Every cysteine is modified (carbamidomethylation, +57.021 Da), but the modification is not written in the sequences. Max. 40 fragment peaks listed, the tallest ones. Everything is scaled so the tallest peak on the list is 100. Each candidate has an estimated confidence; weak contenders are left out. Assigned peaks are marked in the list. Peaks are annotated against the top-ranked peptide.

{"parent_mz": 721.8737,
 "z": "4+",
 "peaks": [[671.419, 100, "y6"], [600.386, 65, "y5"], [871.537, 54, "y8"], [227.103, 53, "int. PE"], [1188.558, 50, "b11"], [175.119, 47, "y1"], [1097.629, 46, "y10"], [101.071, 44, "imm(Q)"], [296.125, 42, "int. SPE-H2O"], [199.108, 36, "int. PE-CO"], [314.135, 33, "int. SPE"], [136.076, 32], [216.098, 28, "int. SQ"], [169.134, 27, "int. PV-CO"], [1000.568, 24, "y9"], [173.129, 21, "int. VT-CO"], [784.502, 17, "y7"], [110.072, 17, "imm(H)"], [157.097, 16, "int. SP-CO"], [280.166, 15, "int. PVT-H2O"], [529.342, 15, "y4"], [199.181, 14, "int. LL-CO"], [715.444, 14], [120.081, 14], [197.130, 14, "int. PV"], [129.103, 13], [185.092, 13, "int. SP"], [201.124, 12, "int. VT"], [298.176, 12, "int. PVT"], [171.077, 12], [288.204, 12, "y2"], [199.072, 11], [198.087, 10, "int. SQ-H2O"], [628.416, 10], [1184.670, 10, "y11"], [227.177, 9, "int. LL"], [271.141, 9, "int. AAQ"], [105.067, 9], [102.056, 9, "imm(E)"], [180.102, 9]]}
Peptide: LGIQHCVHDGAPVTSQSPESIAAQLLR (probable, 90%)
Formula: C123H202N38O40S | Theoretical neutral mass: 2883.4661 Da | Matched intensity: 88% | Bonds covered: 11 of 26 | Protein's organism: Cupriavidus necator | Order not shown by the fragments: L1-A11, P12-Q16, Q24-L25

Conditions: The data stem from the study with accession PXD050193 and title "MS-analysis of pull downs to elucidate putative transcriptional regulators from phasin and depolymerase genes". The analysed material came from Cupriavidus necator H16. Proteins were proteolysed with trypsin. Mass spectrometer used: Q Exactive HF. Processing: isotope clusters collapsed and converted to charge 1; other peaks left as measured.